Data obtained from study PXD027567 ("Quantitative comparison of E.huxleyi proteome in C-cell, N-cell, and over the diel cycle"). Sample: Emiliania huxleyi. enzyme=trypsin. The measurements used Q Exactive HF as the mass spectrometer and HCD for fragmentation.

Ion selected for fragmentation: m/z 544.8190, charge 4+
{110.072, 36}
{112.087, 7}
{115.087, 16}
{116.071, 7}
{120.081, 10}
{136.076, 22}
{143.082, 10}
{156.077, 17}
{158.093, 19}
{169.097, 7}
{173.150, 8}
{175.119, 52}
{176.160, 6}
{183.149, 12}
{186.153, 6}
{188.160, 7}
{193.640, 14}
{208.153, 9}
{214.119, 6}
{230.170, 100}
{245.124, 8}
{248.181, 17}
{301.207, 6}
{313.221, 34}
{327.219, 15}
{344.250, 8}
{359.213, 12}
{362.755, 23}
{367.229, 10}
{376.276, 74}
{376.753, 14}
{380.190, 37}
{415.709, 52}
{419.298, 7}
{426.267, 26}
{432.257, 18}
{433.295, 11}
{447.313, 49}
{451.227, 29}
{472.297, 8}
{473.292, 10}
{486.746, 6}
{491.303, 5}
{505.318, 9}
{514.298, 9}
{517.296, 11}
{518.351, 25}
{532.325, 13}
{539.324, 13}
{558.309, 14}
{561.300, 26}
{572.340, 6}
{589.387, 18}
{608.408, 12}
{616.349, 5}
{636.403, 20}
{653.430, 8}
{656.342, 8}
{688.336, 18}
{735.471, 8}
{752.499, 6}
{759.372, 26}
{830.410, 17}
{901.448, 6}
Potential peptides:
1) [+229.1629]-RGPLVIYDK[+229.1629]DEGISR (very strong)
Formula: C91[13C]8H164N24[15N]2O28
Share of listed intensity explained: 36%
Bonds covered: 8 of 14
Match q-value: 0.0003
Peaks accounted for:
tag ion 230.170
y1 175.119
b2-NH3 426.267
y5 561.300
immonium Y 136.076
b4-NH3 636.403
y1-NH3 158.093
y4 432.257
b4++ 327.219
b5++ 376.753
b1++ 193.640
b10+++ 539.324
b6++ 433.295
y7++ 517.296
y9++ 656.342
b4 653.430
y2-NH3 245.124
b5-NH3 735.471
immonium R-NH3 112.087
b8++ 572.340
b5 752.499